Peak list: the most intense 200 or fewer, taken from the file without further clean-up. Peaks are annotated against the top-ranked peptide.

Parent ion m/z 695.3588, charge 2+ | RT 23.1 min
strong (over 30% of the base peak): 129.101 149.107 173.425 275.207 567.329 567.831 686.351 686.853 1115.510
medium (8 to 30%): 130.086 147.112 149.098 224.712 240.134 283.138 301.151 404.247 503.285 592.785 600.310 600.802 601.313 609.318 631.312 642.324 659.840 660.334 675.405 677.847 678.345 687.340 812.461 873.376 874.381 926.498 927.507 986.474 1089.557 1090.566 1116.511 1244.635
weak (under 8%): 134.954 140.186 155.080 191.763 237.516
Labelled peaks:
686.853: prec-17^2+
129.101: y1-18
1115.510: b10
686.351: prec-18^2+
275.207: y2
1116.511: b10 M+1
1089.557: y9
600.802: y10-17^2+
926.498: y8
986.474: b9
147.112: y1
873.376: b8
675.405: y6
812.461: y7
609.318: y10^2+
1090.566: y9 M+1
283.138: b3-18
404.247: y3
600.310: y10-18^2+
927.507: y8 M+1
659.840: y11^2+
130.086: y1-17
874.381: b8 M+1
301.151: b3
155.080: b2-18
Sequences that fit:
1. ATQYNHSAIEKK (very high)
Mods: none | Elemental formula: C60H96N18O20 | Precursor error: -1.3 ppm | Cleavages seen: 10 of 11 | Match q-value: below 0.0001

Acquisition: Sample details: material: cell lysate; treatment: vehicle (DMSO); time: 4 h. For digestion, trypsin was used. Data acquired on Orbitrap Fusion.